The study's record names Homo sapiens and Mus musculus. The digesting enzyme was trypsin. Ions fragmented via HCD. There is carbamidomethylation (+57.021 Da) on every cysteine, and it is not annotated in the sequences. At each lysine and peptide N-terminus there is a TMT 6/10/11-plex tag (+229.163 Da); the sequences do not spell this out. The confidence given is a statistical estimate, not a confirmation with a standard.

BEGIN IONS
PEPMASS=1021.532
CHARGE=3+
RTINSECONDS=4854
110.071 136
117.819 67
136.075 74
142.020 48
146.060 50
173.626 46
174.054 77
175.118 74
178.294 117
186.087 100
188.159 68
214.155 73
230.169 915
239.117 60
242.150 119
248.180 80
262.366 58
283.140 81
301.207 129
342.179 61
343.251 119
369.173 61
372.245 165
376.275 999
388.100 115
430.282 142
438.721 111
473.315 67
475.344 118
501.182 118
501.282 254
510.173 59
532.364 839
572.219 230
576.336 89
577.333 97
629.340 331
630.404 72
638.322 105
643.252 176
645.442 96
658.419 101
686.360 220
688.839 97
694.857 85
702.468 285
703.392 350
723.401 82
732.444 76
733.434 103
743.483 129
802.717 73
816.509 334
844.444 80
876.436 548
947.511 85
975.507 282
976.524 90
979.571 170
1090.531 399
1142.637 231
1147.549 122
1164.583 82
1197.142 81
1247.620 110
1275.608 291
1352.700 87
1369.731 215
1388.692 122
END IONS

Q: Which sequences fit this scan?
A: AAEQGW(+3.99)VDGQLQLGSM(+15.99)YYNGIGVK
Estimated confidence: 90%

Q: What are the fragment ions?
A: y1 at 376.28 | cleaved tag at 230.17 | y3 at 532.36 | b6 at 876.44 | b8 at 1090.53 | y6 at 816.51 | b4 at 629.34 | b10 at 1275.61 | y5 at 702.47 | b7 at 975.51 | b3 at 501.28 | y8 at 1142.64 | b5 at 686.36 | y11-CH4SO at 1369.73 | y7 at 979.57 | b2 at 372.25 | b1 at 301.21 | b11 at 1388.69 | b9 at 1147.55 | int(QL) at 242.15 | y2 at 475.34 | a10 at 1247.62 | int(QG) at 186.09 | y4 at 645.44 | a7 at 947.51 | imm. Y at 136.08 | int(QL-CO) at 214.16

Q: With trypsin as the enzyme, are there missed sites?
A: Missed sites: 0.